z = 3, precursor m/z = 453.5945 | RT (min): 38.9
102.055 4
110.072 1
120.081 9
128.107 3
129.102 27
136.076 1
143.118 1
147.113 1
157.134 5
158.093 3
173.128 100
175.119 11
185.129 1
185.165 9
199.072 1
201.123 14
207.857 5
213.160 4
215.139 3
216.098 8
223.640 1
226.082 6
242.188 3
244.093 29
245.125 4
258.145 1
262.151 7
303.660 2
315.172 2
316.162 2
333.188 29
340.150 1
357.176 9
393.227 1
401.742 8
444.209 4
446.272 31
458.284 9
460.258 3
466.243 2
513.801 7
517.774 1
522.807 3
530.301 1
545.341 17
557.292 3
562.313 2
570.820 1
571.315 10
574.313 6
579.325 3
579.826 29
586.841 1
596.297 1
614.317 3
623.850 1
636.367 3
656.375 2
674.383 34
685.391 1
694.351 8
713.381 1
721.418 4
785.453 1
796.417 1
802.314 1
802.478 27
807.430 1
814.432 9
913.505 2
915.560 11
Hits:
  SLNEIKEVLASR (99%)
Chemical formula: C58H103N17O20
Theoretical neutral mass: 1357.7565 Da
Precursor error: +3.8 ppm
Bond coverage: 11 of 11
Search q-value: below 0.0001
Identified fragments:
m/z 173.13: a2
m/z 674.38: y6
m/z 446.27: y4
m/z 244.09: int. NE
m/z 579.83: y10(2+)
m/z 333.19: y3
m/z 802.48: y7
m/z 545.34: y5
m/z 201.12: b2
m/z 175.12: y1
m/z 915.56: y8
m/z 571.32: y10-NH3(2+)
m/z 814.43: b7
m/z 185.17: int. VL-CO
m/z 357.18: int. LNE
m/z 458.28: y8(2+)
m/z 216.10: int. NE-CO
m/z 401.74: y7(2+)
m/z 262.15: y2
m/z 226.08: int. NE-H2O
m/z 157.13: int. LA-CO
m/z 444.21: b4
m/z 213.16: int. VL
m/z 245.13: y2-NH3
m/z 102.06: imm(E)
m/z 242.19: int. IK
m/z 158.09: y1-NH3
m/z 636.37: y11(2+)
m/z 522.81: y9(2+)
m/z 557.29: b5
m/z 913.51: b8
m/z 656.38: y6-H2O
m/z 316.16: y3-NH3
m/z 570.82: y10-H2O(2+)
m/z 185.13: int. LA
m/z 393.23: y7-NH3(2+)
m/z 785.45: y7-NH3
m/z 258.15: int. KE
m/z 685.39: b6
m/z 223.64: y4(2+)
m/z 796.42: b7-H2O

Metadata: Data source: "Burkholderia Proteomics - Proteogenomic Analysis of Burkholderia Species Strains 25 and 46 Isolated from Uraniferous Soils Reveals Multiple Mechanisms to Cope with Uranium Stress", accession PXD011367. The sample analysed here came from Burkholderia sp. H5.7(2011). Recorded for this sample: strain: SRS-46; genome: SAMN08567954; material: cells; treatment: uranyl nitrate; dose: 1000 µM uranium; time: 1 day; medium: 4 M medium with 0.04% yeast extract. The enzyme used for digestion was trypsin. Source instrument: Q Exactive.